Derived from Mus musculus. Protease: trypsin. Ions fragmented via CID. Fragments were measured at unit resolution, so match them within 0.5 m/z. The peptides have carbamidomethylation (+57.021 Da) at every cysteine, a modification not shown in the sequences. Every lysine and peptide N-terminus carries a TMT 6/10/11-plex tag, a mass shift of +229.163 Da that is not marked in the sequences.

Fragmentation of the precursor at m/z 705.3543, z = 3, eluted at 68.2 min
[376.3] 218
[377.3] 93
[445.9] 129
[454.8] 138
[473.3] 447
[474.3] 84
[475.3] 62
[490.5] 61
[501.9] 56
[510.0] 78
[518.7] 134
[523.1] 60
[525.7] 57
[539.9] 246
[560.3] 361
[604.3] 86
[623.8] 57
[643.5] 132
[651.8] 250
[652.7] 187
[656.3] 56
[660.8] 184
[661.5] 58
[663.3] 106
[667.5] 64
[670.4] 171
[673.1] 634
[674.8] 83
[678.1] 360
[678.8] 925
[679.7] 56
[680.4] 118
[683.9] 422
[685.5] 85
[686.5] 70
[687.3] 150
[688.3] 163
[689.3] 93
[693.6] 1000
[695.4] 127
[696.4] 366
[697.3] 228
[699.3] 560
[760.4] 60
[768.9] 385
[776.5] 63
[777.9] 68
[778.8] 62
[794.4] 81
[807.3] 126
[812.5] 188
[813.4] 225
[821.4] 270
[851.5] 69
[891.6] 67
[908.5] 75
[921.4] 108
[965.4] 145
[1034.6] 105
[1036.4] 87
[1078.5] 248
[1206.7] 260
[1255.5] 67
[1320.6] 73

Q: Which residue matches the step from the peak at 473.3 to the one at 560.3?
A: The observed gap, 87.0, agrees with the residue mass of serine (S), 87.0.

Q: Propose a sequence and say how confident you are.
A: EEESFNIQNSM(+15.99)SPK
Estimated confidence: 99%

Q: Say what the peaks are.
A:
ion	m/z
y1	376.3
y6^2	454.8
y2	473.3
y2 13C	474.3
y7-18^2	510.0
y7^2	518.7
b7^2	539.9
y3	560.3
b9-18^2	651.8
b9^2	660.8
b10-18^2	695.4
precursor-18^3	699.3
b11-18^2	768.9
y5-18	776.5
b11^2	777.9
y5	794.4
b12-18^2	812.5
b12^2	821.4
b5	851.5
y6-17	891.6
y6	908.5
b6	965.4
y7	1036.4
b7	1078.5
b8	1206.7
b9	1320.6

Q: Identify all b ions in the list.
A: b5, b6, b7, b8, b9, b11 and b12.